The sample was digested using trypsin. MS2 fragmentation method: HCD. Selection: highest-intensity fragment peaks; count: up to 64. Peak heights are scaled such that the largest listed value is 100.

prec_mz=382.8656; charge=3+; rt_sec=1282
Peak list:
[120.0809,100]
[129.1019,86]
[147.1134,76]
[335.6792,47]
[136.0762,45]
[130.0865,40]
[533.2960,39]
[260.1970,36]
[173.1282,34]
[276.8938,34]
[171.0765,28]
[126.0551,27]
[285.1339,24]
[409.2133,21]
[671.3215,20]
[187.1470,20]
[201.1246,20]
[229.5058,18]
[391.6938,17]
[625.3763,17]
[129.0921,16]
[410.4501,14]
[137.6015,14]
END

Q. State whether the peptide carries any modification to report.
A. Negative.

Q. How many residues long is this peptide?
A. 10 residues.

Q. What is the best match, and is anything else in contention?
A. ESIFHGSEIK
Confidence in the match: firm, 99%
Alternative assignments: nothing close

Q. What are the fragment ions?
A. imm. F 120.0809, y1-H2O 129.1019, y1 147.1134, y6(2+) 335.6792, y1-NH3 130.0865, y5 533.2960, y2 260.1970, internal SI-CO 173.1282, internal FH 285.1339, y7(2+) 409.2133, b6 671.3215, internal SI 201.1246

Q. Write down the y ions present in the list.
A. y1, y2, y5, y6 and y7.

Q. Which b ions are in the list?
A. b6.